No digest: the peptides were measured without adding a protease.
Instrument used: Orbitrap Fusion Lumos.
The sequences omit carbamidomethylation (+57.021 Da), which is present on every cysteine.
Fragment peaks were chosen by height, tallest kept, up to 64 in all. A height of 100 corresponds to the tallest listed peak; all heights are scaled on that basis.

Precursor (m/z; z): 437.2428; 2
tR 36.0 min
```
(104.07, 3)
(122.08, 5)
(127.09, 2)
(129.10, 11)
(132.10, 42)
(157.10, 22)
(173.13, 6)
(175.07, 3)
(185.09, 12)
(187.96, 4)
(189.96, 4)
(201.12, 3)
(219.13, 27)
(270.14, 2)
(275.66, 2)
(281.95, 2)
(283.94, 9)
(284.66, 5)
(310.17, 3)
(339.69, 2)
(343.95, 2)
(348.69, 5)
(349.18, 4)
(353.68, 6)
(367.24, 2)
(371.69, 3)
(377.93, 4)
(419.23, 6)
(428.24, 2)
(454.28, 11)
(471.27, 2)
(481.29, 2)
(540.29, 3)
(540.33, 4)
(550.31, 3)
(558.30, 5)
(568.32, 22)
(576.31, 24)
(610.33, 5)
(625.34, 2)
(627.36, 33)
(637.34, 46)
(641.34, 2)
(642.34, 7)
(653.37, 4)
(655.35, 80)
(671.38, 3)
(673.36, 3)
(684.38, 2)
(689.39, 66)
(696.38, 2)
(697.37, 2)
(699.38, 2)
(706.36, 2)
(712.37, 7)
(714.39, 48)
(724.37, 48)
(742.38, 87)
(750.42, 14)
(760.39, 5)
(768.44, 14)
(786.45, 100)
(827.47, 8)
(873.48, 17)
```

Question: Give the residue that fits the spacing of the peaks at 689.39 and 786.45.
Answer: The step is 97.06; proline (P) has residue mass 97.05 and matches it.

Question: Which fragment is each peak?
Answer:
| m/z | ion |
|---|---|
| 132.10 | y_1 |
| 157.10 | a_2 |
| 175.07 | internal SS |
| 185.09 | b_2 |
| 201.12 | y_2-H2O |
| 219.13 | y_2 |
| 275.66 | b_6-H2O^2 |
| 284.66 | b_6^2 |
| 367.24 | internal PLR |
| 371.69 | b_8^2 |
| 428.24 | precursor-H2O^2 |
| 454.28 | b_4 |
| 481.29 | internal PLRGG |
| 540.33 | a_6 |
| 550.31 | b_6-H2O |
| 558.30 | y_6-H2O |
| 568.32 | b_6 |
| 576.31 | y_6 |
| 627.36 | a_7 |
| 637.34 | b_7-H2O |
| 655.35 | b_7 |
| 671.38 | y_7-H2O |
| 689.39 | y_7 |
| 714.39 | a_8 |
| 724.37 | b_8-H2O |
| 742.38 | b_8 |
| 768.44 | y_8-H2O |
| 786.45 | y_8 |
| 873.48 | precursor |

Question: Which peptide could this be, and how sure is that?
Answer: SPLRGGSSL (almost certain, 99%)

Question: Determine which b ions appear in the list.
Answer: b2, b4, b6, b7 and b8.